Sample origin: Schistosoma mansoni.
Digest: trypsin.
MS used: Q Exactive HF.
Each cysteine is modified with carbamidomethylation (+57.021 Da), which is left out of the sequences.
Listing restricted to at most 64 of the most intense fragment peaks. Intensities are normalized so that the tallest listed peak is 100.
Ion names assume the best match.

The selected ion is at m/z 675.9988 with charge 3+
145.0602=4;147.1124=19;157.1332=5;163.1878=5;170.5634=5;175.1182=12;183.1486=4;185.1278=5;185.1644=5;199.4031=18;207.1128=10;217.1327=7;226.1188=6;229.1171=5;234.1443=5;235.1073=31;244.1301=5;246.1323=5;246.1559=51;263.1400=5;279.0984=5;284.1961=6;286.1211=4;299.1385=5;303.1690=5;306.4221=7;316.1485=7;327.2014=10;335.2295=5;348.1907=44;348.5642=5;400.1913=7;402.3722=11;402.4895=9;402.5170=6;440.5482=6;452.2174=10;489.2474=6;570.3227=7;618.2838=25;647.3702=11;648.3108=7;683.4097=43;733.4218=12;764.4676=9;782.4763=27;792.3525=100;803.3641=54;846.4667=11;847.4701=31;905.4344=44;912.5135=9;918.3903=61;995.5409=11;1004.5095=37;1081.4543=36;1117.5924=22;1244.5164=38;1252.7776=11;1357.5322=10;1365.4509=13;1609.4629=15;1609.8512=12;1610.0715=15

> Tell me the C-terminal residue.
Residue: arginine (R).

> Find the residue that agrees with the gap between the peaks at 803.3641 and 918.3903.
The spacing comes out at 115.0262. That corresponds to aspartate (D), residue mass 115.0269.

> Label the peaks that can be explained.
175.1182 -> y1, 246.1559 -> y2, 618.2838 -> y5, 803.3641 -> y7, 918.3903 -> y8, 1081.4543 -> y9, 1244.5164 -> y10, 244.1301 -> b2, 570.3227 -> b6, 683.4097 -> b7, 782.4763 -> b8, 226.1188 -> b2-H2O, 764.4676 -> b8-H2O, 327.2014 -> internal-LVGG

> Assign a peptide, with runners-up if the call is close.
DKLVGGLVYYDGQQEDAR
Probability correct: 0.99
Other candidates: none

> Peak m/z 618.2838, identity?
That peak, m/z 618.2838, is y5: the last 5 residues (QEDAR), charge 1+.

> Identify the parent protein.
Glycerol-3-phosphate dehydrogenase (A0A3Q0KKE9), residues 215 to 232 (shared; other genes: 1).

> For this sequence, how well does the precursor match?
That is an error of -2.8 ppm, since the calculated m/z is 676.0007.

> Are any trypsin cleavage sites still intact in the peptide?
1 missed: after K2.